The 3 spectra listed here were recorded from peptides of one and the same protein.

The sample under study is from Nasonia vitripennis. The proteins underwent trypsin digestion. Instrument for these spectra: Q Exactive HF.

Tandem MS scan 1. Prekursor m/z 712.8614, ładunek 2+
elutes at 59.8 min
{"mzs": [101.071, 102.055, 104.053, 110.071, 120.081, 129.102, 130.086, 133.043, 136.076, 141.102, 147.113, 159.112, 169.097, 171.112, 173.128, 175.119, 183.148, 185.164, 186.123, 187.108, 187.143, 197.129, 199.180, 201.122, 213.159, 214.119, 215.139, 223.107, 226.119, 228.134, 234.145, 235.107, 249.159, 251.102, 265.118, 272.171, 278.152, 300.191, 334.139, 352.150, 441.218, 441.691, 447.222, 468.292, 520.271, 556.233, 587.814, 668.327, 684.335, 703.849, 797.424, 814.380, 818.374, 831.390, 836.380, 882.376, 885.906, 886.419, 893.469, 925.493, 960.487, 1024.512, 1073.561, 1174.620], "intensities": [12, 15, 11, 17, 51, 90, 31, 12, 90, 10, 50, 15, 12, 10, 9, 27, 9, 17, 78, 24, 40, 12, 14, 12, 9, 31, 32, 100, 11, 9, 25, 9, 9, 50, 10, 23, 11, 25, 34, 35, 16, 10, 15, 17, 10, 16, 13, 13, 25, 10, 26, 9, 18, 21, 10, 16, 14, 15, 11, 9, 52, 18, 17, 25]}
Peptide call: SYTLYLKDYMK, high, 99%
Annotated peaks: 147.113 [y1] | 278.152 [y2] | 441.218 [y3] | 556.233 [y4] | 684.335 [y5] | 797.424 [y6] | 960.487 [y7] | 1073.561 [y8] | 1174.620 [y9] | 587.814 [y9++] | 251.102 [b2] | 352.150 [b3] | 129.102 [y1-H2O] | 130.086 [y1-NH3] | 334.139 [b3-H2O] | 447.222 [b4-H2O] | 223.107 [a2] | 703.849 [precursor-H2O++] | 187.143 [int. TL-CO] | 197.129 [int. TL-H2O] | 215.139 [int. TL] | 265.118 [int. YT] | 104.053 [imm M] | 136.076 [imm Y]

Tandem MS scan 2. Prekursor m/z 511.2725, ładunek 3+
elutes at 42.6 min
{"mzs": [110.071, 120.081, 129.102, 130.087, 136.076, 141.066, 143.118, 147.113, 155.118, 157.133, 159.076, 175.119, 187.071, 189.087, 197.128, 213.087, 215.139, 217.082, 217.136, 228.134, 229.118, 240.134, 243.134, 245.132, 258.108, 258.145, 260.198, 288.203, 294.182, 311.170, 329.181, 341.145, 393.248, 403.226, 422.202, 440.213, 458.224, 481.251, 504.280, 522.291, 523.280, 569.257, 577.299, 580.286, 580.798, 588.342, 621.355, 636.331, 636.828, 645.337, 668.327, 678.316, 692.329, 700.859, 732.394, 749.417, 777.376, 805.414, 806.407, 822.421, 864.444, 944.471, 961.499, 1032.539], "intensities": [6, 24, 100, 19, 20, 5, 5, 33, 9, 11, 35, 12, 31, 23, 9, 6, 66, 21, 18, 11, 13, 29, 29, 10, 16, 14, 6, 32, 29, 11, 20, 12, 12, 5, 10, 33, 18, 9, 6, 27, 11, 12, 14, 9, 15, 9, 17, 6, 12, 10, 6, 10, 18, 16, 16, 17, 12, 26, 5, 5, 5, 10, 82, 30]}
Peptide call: LEEKAPDQVEVFK, high, 99%
Annotated peaks: 147.113 [y1] | 294.182 [y2] | 393.248 [y3] | 197.128 [y3++] | 522.291 [y4] | 621.355 [y5] | 749.417 [y6] | 864.444 [y7] | 961.499 [y8] | 481.251 [y8++] | 1032.539 [y9] | 645.337 [y11++] | 243.134 [b2] | 129.102 [y1-H2O] | 130.087 [y1-NH3] | 504.280 [y4-H2O] | 732.394 [y6-NH3] | 944.471 [y8-NH3] | 636.331 [y11-H2O++] | 636.828 [y11-NH3++] | 700.859 [y12-H2O++] | 215.139 [a2] | 213.087 [int. PD] | 228.134 [int. QV] | 229.118 [int. VE] | 240.134 [int. EK-H2O] | 258.145 [int. EK] | 311.170 [int. EKA-H2O] | 329.181 [int. EKA] | 341.145 [int. PDQ] | 440.213 [int. PDQV] | 458.224 [int. EEKA] | 569.257 [int. PDQVE] | 668.327 [int. PDQVEV] | 120.081 [imm F]

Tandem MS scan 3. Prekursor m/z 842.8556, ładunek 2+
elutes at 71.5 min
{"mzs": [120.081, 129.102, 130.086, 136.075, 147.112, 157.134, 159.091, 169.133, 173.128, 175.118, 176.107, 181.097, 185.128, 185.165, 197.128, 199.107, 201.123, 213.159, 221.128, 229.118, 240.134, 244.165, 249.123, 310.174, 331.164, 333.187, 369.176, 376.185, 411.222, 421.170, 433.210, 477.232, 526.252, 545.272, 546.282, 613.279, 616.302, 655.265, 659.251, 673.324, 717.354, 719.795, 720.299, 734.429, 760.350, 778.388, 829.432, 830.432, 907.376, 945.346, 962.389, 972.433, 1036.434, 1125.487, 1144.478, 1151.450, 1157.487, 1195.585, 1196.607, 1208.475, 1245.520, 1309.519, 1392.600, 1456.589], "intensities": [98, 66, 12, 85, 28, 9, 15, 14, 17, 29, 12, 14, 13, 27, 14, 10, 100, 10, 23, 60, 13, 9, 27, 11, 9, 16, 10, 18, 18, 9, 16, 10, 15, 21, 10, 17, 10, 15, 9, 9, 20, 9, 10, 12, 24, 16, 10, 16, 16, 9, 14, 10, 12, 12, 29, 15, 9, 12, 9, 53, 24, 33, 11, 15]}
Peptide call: DIFTGDEM(+15.99)FSDTYK, high, 99%
Annotated peaks: 147.112 [y1] | 310.174 [y2] | 411.222 [y3] | 526.252 [y4] | 613.279 [y5] | 760.350 [y6] | 907.376 [y7] | 1036.434 [y8] | 1151.450 [y9] | 1208.475 [y10] | 1309.519 [y11] | 655.265 [y11++] | 1456.589 [y12] | 229.118 [b2] | 376.185 [b3] | 477.232 [b4] | 129.102 [y1-H2O] | 130.086 [y1-NH3] | 972.433 [y8-CH4SO] | 1144.478 [y10-CH4SO] | 1245.520 [y11-CH4SO] | 719.795 [y12-H2O++] | 201.123 [a2] | 221.128 [int. FT-CO] | 249.123 [int. FT] | 421.170 [int. FTGD] | 120.081 [imm F] | 136.075 [imm Y] | 720.299 [y12-H2O++ isotope]

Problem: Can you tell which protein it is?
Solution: Translationally-controlled tumor protein homolog (100118434, A0A7M7H9E7).

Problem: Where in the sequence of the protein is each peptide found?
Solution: DIFTGDEMFSDTYK (6-19), SYTLYLKDYMK (85-95), LEEKAPDQVEVFK (101-113).

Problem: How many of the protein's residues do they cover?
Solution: Coverage 22% (38/172 residues).